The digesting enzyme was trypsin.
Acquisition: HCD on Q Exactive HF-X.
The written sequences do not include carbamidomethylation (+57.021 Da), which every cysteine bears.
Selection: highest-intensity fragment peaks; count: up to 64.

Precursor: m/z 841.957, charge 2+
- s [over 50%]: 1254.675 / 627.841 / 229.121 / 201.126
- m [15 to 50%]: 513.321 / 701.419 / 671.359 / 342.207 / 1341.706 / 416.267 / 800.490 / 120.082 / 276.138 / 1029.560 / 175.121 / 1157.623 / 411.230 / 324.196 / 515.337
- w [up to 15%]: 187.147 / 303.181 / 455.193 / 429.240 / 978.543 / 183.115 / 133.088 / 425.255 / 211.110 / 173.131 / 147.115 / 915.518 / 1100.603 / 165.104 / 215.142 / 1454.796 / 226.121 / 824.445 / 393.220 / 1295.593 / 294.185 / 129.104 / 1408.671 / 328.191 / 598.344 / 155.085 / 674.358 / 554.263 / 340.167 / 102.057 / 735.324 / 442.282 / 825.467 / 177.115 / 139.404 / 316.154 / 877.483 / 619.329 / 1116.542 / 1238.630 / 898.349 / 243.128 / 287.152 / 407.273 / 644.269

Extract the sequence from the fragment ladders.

The precursor ion (m/z 841.957, charge 2+) has a neutral mass of 1681.899 Da.

Stepping through the y ions from the C-terminus, beginning from water plus a proton (19.018):
y1 175.121: +156.103 = R
y2 303.181: +128.060 = Q
y3 416.267: +113.086 = L/I
y4 515.337: +99.070 = V
y5 701.419: +186.082 = W
y6 800.490: +99.071 = V
y7 915.518: +115.028 = D
y8 1029.560: +114.042 = N
y9 1100.603: +71.043 = A
y10 1157.623: +57.020 = G
y11 1254.675: +97.052 = P
y12 1341.706: +87.031 = S
y13 1454.796: +113.090 = L/I
Delta mass, final y ion to intact peptide (MH+): 228.11 = a gap that fits D + L/I, or E + V, or M + P (order open)

b ions, from the N-terminus, starting at a proton (1.007):
b2 229.121: +228.114 = a gap that fits D + L/I, or E + V (order open)
b3 342.207: +113.086 = L/I
b4 429.240: +87.033 = S

Sequence with mass gaps: <gap 228.114>LSPGANDVWVLQR. I and L are not distinguished.

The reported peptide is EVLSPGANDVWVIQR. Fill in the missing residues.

EV accounts for the 228.114 gap (calc. 228.111).
Peptide mass: 1681.879 Da (calculated).

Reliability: 99%
Ion assignments: 1254.675 is y11, 627.841 is y11^2, 229.121 is b2, 201.126 is a2, 701.419 is y5, 671.359 is y12^2, 342.207 is b3, 1341.706 is y12, 416.267 is y3, 800.490 is y6, 1029.560 is y8, 175.121 is y1, 1157.623 is y10, 411.230 is b4-H2O, 324.196 is b3-H2O, 515.337 is y4, 303.181 is y2, 455.193 is int PGAND, 429.240 is b4, 211.110 is b2-H2O, 915.518 is y7, 1100.603 is y9, 1454.796 is y13, 226.121 is int PGA, 155.085 is int PG, 554.263 is int PGANDV, 340.167 is int PGAN, 102.057 is a1, 619.329 is y11-NH3^2